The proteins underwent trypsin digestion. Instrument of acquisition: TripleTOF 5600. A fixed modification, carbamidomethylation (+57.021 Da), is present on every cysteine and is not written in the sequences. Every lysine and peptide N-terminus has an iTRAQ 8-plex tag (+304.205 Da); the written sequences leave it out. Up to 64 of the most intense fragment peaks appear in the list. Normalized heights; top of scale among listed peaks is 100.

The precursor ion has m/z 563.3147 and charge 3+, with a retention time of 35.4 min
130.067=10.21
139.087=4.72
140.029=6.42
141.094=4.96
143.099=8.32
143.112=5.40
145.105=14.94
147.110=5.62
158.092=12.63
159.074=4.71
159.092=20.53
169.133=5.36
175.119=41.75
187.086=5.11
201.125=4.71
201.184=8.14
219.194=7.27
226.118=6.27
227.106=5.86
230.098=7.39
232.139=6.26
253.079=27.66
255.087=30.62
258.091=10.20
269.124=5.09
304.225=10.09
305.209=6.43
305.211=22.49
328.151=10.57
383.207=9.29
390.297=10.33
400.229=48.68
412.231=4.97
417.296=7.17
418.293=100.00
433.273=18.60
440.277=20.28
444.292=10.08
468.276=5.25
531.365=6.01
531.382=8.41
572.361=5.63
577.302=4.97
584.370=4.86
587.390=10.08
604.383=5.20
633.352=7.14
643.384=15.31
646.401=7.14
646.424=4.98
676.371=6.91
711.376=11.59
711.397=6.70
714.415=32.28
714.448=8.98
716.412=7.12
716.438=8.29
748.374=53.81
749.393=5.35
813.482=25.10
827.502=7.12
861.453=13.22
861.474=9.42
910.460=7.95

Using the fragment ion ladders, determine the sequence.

Precursor (3+) at m/z 563.3147: neutral mass 1686.922 Da.

y ions in order from the C-terminus, measured from water plus a proton (19.018):
y1 175.119: +156.101 = R
y(n) 444.292: +269.173 = a gap (could be L/I + R, in either order)
y(n) 572.361: +128.069 = Q
y(n) 643.384: +71.023 = A
y(n) 714.415: +71.031 = A
y(n) 827.502: +113.087 = L/I
Intact peptide (MH+) less the final y ion: 860.43 = a gap that this step does not resolve

Take a proton (1.007) as the start and read the b series from the N-terminus:
b1 433.273: +432.266 = Q with the terminal +304.21
b3 633.352: +200.079 = a gap (could be A + E, in either order)
b4 748.374: +115.022 = D
b5 861.453: +113.079 = L/I

Reading, N- to C-terminus: Q<gap 200.079>DLLAAQ<gap 269.173>R (unresolved stretches are given as masses). L is written for L/I.

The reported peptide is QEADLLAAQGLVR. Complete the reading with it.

Gap 200.079 -> EA (200.080)
Gap 269.173 -> GLV (269.174)
The peptide's calculated mass is 1686.957 Da.

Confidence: very strong, 99%
Peak assignments: [(175.119, "y1 +R"), (444.292, "y4 +GLV"), (572.361, "y5 +Q"), (643.384, "y6 +A"), (714.415, "y7 +A"), (827.502, "y8 +L"), (433.273, "b1 +Q"), (633.352, "b3 +EA"), (748.374, "b4 +D"), (861.453, "b5 +L"), (158.092, "y1-NH3"), (305.211, "intact tag")]